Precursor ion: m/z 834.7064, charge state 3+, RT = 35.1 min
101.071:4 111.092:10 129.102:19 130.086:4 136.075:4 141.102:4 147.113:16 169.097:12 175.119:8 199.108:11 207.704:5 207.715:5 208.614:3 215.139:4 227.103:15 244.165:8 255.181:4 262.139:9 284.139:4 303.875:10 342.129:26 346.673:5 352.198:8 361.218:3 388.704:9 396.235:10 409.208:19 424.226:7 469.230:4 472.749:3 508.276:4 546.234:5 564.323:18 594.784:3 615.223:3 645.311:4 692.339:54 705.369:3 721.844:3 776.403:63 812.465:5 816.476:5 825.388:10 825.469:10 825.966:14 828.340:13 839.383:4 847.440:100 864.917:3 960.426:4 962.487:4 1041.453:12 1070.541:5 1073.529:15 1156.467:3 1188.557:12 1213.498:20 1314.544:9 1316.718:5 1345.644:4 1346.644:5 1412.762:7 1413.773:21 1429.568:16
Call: APARPAPDAPEDTGDSDEW(+15.99)VFDK (confidence 70%)
Precursor neutral mass: 2501.097 Da
Fragment assignments:
| m/z | ion |
|---|---|
| 129.102 | y1-H2O+ |
| 130.086 | y1-NH3+ |
| 141.102 | a2+ |
| 147.113 | y1+ |
| 169.097 | b2+ |
| 199.108 | int. PE-CO |
| 227.103 | int. PE |
| 262.139 | y2+ |
| 342.129 | int. PED |
| 346.673 | y5-H2O++ |
| 388.704 | b8++ |
| 396.235 | b4+ |
| 409.208 | y3+ |
| 424.226 | b9++ |
| 472.749 | b10++ |
| 508.276 | y4+ |
| 564.323 | b6+ |
| 594.784 | b12++ |
| 615.223 | int. PEDTGD |
| 645.311 | b13++ |
| 692.339 | y5-H2O+ |
| 776.403 | b8+ |
| 828.340 | y14++ |
| 839.383 | y6+ |
| 847.440 | b9+ |
| 1041.453 | y8+ |
| 1073.529 | b11+ |
| 1156.467 | y9+ |
| 1188.557 | b12+ |
| 1213.498 | y10+ |
| 1314.544 | y11+ |
| 1346.644 | b14+ |
| 1429.568 | y12+ |

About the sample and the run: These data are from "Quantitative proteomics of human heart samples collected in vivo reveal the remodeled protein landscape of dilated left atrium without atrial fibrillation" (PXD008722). Source organism: Homo sapiens. Deep label-free proteomics of cardiac biopsies taken during mitral valve surgery from patients with mitral valve regurgitation and dilated left atrium but no atrial fibrillation, comparing right atrium, left atrium and left ventricle. These runs cover only right atrial biopsies from three individuals, each pre-fractionated into 12 high-pH fractions. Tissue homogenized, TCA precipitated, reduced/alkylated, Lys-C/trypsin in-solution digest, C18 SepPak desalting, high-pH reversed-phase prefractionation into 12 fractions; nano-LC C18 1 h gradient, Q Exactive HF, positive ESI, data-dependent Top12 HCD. Experimental condition: material: right atrium biopsy; clinical group: mitral valve regurgitation; fraction: 8. The peptides come from proteins digested with trypsin. Ion dissociation was performed by HCD.